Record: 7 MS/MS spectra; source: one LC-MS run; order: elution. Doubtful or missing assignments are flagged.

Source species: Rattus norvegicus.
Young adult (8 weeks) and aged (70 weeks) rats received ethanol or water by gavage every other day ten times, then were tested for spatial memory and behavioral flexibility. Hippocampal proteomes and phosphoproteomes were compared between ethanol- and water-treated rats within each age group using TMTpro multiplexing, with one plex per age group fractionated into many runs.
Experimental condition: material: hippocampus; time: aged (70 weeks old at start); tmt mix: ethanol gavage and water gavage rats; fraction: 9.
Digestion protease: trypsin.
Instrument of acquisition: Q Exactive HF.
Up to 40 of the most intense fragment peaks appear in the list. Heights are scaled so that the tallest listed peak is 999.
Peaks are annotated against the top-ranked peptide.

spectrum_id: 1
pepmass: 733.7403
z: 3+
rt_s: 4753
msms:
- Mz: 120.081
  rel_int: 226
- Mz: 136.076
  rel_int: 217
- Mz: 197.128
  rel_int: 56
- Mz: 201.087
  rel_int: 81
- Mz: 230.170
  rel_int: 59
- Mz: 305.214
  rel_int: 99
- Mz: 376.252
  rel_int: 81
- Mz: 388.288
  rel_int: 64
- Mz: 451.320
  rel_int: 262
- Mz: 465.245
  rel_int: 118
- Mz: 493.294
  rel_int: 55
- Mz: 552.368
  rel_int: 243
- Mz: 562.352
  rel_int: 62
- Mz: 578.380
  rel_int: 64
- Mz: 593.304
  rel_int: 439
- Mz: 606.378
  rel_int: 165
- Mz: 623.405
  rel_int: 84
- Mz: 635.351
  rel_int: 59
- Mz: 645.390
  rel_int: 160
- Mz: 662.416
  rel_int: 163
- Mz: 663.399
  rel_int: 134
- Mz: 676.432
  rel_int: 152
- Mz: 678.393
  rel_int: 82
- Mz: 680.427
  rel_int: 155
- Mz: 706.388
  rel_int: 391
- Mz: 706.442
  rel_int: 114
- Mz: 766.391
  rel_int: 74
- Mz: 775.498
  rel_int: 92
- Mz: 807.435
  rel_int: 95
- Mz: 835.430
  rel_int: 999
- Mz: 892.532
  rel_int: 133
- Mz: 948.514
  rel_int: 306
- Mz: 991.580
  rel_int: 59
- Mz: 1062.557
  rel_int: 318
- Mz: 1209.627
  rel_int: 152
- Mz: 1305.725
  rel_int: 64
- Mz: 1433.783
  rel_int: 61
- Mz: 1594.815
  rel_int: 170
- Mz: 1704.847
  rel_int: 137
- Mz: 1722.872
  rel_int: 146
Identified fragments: 120.081 is F immonium, 197.128 is internal-T[Dehydrated]L, 305.214 is tag ion, 451.320 is y(1), 465.245 is b(1), 552.368 is y(2), 593.304 is b(2), 662.416 is y(3)-18, 663.399 is y(3)-17, 678.393 is a(3), 680.427 is y(3), 706.388 is b(3), 775.498 is y(4)-18, 807.435 is a(4), 835.430 is b(4), 948.514 is b(5), 1062.557 is b(6), 1209.627 is b(7)
Plausible peptides:
1. [TMTpro]-C[Carbamidomethyl]QLEINFNT[Dehydrated]LQTK[TMTpro], 60%

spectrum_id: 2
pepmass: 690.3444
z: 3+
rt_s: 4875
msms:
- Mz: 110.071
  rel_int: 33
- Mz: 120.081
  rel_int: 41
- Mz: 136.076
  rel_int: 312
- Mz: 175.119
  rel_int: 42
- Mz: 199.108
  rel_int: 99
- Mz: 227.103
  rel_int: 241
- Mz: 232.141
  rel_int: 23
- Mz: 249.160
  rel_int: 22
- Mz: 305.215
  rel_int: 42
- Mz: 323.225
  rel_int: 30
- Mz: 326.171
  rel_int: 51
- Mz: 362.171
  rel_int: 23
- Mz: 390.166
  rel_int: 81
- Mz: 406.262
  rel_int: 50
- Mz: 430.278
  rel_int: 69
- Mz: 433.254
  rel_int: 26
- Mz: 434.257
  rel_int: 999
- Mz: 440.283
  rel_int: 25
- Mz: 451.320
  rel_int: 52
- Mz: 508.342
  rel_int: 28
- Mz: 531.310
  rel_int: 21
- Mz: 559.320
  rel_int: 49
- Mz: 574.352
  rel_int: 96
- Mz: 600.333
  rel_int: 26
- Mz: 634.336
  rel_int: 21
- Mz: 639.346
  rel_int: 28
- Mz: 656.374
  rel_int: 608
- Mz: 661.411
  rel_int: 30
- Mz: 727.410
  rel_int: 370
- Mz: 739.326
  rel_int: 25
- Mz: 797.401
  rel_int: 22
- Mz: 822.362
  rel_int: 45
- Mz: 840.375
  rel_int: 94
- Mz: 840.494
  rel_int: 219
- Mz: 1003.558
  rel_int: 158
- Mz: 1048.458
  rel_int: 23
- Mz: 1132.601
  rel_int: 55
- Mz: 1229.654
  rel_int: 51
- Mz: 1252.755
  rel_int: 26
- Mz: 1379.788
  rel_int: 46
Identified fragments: 136.076 is Y immonium, 175.119 is y(1), 199.108 is internal-TP, 227.103 is internal-PE, 232.141 is y(2), 305.215 is tag ion, 326.171 is internal-PEV, 390.166 is internal-PEY, 406.262 is a(1), 430.278 is y(4), 434.257 is b(1), 531.310 is b(2), 559.320 is y(5), 639.346 is y(6)-17, 656.374 is y(6), 727.410 is y(7), 739.326 is b(4), 822.362 is b(5)-18, 840.375 is b(5), 840.494 is y(8), 1003.558 is y(9), 1048.458 is b(7)-18, 1132.601 is y(10), 1229.654 is y(11)
Plausible peptides:
1. [TMTpro]-EPC[Trioxidation]GTPEYLAPEVVGR, 90%
Precursor error: +0.3 ppm
Order taken from the database: C3-G4

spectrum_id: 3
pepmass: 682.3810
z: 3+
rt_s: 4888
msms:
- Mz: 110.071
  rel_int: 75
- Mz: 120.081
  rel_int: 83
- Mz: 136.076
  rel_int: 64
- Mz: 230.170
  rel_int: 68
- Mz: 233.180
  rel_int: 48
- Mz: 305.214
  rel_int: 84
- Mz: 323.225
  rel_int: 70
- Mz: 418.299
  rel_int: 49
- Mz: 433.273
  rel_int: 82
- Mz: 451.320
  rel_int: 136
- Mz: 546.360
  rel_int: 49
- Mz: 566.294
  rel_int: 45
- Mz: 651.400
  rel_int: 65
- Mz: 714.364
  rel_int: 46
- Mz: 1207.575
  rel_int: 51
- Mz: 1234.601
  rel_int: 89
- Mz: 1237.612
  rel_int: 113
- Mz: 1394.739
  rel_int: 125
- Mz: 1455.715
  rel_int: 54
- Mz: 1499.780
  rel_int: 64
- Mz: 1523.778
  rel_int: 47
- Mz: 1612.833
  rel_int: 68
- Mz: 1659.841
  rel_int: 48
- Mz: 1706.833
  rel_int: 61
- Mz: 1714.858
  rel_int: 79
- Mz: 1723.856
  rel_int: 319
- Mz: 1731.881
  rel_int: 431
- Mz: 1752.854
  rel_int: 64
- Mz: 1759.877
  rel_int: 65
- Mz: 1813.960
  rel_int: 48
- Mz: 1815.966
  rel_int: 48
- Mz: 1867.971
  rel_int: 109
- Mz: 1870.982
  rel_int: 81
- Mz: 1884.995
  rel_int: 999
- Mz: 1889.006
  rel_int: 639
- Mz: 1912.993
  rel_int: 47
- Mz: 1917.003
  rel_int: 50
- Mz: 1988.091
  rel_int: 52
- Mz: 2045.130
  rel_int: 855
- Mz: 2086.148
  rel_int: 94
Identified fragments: 305.214 is tag ion, 433.273 is b(1), 451.320 is y(1), 546.360 is b(2), 651.400 is y(3), 1394.739 is b(9), 1499.780 is y(10), 1523.778 is b(10), 2045.130 is precursor
Plausible peptides:
1. [TMTpro]-QIWQNLGLDEAK[TMTpro], carrying a sodium ion in place of a proton (+21.982 Da) at an undetermined site, 40%

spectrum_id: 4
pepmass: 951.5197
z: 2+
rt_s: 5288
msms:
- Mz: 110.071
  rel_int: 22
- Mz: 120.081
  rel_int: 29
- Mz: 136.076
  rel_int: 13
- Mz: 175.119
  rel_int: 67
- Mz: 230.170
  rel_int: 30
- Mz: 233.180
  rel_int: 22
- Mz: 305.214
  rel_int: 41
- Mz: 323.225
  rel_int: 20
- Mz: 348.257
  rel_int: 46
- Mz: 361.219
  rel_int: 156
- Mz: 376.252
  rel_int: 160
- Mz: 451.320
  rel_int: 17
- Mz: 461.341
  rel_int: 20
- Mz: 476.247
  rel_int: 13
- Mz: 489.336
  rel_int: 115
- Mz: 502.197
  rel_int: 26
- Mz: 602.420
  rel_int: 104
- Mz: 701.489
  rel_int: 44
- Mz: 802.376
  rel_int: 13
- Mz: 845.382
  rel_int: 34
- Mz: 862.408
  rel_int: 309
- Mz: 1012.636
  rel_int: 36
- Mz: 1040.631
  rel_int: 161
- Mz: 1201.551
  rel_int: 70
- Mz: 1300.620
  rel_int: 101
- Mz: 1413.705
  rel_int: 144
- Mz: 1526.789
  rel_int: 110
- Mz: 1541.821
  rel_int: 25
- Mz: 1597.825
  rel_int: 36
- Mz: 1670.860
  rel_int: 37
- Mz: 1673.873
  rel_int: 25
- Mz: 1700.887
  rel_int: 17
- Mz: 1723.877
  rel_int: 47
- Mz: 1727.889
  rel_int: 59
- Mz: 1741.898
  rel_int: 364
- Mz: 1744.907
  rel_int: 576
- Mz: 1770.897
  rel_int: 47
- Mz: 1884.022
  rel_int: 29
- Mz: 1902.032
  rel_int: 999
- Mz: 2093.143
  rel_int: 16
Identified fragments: 175.119 is y(1), 305.214 is tag ion, 348.257 is a(1), 361.219 is y(3), 376.252 is b(1), 461.341 is a(2), 476.247 is y(4), 489.336 is b(2), 502.197 is internal-PGTMD, 602.420 is b(3), 701.489 is b(4), 845.382 is y(8)-17, 862.408 is y(8), 1012.636 is a(7), 1040.631 is b(7), 1201.551 is y(11), 1300.620 is y(12), 1413.705 is y(13), 1526.789 is y(14), 1541.821 is b(12), 1902.032 is precursor
Plausible peptides:
1. [TMTpro]-AILVD[Dehydrated]LEPGTMDSVR, 55%
2. [TMTpro]-AILVDLE[Dehydrated]PGTMDSVR, 35%

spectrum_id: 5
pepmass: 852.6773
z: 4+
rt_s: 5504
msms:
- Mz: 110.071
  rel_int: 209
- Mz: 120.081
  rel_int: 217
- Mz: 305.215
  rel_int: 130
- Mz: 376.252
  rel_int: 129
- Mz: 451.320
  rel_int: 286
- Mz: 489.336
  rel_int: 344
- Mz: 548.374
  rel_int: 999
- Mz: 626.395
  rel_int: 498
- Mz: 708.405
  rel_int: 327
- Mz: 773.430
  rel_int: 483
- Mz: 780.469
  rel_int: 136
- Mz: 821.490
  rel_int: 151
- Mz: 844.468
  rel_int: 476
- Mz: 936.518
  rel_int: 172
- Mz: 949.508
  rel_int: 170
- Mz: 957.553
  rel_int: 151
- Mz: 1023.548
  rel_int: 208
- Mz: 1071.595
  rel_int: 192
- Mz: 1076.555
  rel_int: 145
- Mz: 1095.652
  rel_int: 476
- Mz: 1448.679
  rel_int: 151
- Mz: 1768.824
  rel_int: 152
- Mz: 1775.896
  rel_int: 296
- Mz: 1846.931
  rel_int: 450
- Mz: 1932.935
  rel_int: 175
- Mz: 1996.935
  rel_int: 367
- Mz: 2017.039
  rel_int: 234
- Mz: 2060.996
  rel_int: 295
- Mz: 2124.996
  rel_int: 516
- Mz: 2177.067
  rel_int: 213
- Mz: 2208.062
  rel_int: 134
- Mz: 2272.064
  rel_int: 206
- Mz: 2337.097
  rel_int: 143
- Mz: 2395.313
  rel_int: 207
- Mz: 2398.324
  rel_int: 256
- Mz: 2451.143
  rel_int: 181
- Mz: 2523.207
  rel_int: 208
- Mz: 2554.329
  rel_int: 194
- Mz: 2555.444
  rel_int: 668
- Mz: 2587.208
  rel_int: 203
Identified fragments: 110.071 is H immonium, 120.081 is F immonium, 305.215 is tag ion, 376.252 is b(1), 451.320 is y(1), 489.336 is b(2), 548.374 is y(2), 626.395 is b(3), 708.405 is y(3), 773.430 is b(4), 780.469 is b(5)-64, 821.490 is y(4), 844.468 is b(5), 936.518 is y(5), 957.553 is b(6), 1023.548 is y(6), 1071.595 is b(7), 1448.679 is b(10), 1775.896 is y(13), 1846.931 is y(14), 1932.935 is b(16)-64, 1996.935 is b(16), 2017.039 is y(16), 2060.996 is b(17)-64, 2124.996 is b(17), 2177.067 is y(17), 2208.062 is b(18)-64, 2272.064 is b(18), 2337.097 is y(18), 2451.143 is y(19), 2523.207 is b(21)-64, 2587.208 is b(21)
Plausible peptides:
1. [TMTpro]-AIHM[Oxidation]ALNC[Carbamidomethyl]C[Carbamidomethyl]GIAGGVEQFISDIC[Carbamidomethyl]PK[TMTpro] with a sodium ion in place of a proton (+21.982 Da) (unlocalised), 90%

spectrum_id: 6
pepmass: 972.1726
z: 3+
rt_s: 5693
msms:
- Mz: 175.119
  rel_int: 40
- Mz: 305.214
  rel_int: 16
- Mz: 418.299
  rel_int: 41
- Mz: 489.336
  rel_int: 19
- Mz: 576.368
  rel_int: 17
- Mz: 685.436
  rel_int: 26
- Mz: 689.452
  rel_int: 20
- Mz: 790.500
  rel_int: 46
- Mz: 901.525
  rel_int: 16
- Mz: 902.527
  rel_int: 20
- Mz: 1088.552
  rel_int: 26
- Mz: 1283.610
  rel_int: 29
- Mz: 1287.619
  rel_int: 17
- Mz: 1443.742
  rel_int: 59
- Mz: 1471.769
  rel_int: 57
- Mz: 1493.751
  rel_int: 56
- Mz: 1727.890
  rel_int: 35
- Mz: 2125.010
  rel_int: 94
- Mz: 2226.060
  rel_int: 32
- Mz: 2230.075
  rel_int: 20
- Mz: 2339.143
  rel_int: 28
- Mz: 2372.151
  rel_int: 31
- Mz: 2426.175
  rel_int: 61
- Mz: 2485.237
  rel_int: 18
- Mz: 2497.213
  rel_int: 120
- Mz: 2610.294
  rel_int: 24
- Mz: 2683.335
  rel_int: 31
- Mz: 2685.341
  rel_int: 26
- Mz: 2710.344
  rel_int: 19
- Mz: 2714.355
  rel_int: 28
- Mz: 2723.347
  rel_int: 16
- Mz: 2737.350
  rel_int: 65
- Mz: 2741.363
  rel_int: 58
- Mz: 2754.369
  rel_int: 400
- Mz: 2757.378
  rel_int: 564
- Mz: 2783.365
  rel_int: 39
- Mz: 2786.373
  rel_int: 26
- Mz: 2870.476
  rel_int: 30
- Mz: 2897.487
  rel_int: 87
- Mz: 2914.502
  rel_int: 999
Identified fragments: 175.119 is y(1), 305.214 is tag ion, 418.299 is b(1), 489.336 is b(2), 576.368 is b(3), 685.436 is y(7), 689.452 is b(4), 790.500 is b(5), 1088.552 is y(10), 1443.742 is b(12), 1471.769 is y(14), 1727.890 is b(15), 2125.010 is y(21), 2226.060 is y(22), 2230.075 is b(19), 2339.143 is y(23), 2372.151 is b(21), 2426.175 is y(24), 2485.237 is b(22), 2497.213 is y(25), 2723.347 is b(25)-17, 2914.502 is precursor
Plausible peptides:
1. [TMTpro]-LASLTPGFSGADVANVC[Carbamidomethyl]NEAALIAAR with a sodium ion in place of a proton (+21.982 Da); the site is not settled, 40%

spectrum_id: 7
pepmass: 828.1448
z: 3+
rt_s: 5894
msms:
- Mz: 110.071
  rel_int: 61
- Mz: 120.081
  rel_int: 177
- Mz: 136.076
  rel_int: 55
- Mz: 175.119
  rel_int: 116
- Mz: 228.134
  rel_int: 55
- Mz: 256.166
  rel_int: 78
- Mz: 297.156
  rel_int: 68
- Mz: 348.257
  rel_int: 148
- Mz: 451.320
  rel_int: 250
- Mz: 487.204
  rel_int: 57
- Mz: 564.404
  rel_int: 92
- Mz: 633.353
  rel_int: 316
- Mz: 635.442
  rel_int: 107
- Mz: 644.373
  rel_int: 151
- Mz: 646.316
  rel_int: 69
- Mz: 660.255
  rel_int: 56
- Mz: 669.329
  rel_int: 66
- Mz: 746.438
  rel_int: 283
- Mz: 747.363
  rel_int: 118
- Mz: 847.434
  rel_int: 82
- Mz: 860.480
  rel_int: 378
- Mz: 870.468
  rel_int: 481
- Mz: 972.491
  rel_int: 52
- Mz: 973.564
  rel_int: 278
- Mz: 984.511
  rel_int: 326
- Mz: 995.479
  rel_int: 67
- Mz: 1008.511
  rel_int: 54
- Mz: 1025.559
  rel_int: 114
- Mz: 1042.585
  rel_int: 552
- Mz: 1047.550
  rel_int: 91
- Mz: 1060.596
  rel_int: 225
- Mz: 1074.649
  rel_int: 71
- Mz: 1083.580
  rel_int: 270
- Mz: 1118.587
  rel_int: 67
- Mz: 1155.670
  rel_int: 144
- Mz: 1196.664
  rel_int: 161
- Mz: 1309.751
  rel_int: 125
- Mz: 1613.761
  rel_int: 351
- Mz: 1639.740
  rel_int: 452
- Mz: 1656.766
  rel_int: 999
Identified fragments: 175.119 is y(1), 228.134 is internal-LN, 633.353 is b(3), 644.373 is y(6), 746.438 is b(4), 860.480 is b(5), 870.468 is y(8), 973.564 is b(6), 984.511 is y(9), 1042.585 is b(7)-18, 1060.596 is b(7), 1083.580 is y(10), 1155.670 is b(8)-18, 1196.664 is y(11), 1309.751 is y(12)
Plausible peptides:
1. [TMTpro]-Q[Deamidated]AQLNLSILLVNPEGPTLTR, 85%
2. [TMTpro]-QAQ[Deamidated]LNLSILLVNPEGPTLTR, 15%
Precursor error: -0.1 ppm
Order taken from the database: Q1-Q3, P13-E14, G15-T19